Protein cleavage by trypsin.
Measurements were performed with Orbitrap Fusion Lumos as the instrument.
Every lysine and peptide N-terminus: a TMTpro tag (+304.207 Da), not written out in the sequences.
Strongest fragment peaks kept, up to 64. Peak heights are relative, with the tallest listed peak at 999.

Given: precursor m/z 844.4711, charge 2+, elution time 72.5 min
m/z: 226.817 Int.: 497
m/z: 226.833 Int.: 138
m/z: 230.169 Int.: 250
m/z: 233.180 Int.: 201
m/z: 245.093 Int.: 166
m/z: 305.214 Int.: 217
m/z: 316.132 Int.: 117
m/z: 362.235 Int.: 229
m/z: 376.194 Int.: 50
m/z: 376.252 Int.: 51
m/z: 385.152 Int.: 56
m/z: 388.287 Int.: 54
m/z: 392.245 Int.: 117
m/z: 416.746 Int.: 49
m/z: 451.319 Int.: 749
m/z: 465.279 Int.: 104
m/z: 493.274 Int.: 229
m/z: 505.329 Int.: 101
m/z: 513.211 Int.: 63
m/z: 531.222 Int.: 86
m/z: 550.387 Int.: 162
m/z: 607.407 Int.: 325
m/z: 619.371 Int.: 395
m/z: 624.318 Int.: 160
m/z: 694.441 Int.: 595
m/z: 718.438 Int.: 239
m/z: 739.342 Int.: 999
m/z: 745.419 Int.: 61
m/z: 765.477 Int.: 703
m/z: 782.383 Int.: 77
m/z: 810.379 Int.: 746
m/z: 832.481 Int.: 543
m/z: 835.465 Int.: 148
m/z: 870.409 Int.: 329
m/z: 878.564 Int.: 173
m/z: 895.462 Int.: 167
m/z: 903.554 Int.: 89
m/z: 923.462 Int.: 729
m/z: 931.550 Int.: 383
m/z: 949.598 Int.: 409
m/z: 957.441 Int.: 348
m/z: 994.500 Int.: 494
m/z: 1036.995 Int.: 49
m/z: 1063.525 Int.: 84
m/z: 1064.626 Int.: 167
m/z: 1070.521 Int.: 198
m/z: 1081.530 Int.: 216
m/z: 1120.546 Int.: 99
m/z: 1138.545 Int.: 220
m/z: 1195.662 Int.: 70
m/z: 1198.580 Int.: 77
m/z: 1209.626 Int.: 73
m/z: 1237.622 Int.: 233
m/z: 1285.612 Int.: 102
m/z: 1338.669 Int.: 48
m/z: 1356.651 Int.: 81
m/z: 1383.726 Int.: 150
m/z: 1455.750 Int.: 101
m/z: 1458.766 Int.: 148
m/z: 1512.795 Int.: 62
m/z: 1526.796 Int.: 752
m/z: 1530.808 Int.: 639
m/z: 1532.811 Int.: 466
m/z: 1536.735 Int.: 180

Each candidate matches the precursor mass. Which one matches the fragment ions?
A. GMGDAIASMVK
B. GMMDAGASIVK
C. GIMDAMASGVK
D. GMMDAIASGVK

D, which is GMMDAIASGVK.

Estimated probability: 0.99
Annotated peaks: 305.214 = whole tag | 362.235 = b1+ | 451.319 = y1+ | 465.279 = a2+ | 493.274 = b2+ | 550.387 = y2+ | 607.407 = y3+ | 624.318 = b3+ | 694.441 = y4+ | 739.342 = b4+ | 765.477 = y5+ | 782.383 = a5+ | 810.379 = b5+ | 835.465 = p-H2O++ | 878.564 = y6+ | 895.462 = a6+ | 923.462 = b6+ | 949.598 = y7+ | 994.500 = b7+ | 1063.525 = b8-H2O+ | 1064.626 = y8+ | 1081.530 = b8+ | 1120.546 = b9-H2O+ | 1138.545 = b9+ | 1195.662 = y9+ | 1209.626 = a10+ | 1237.622 = b10+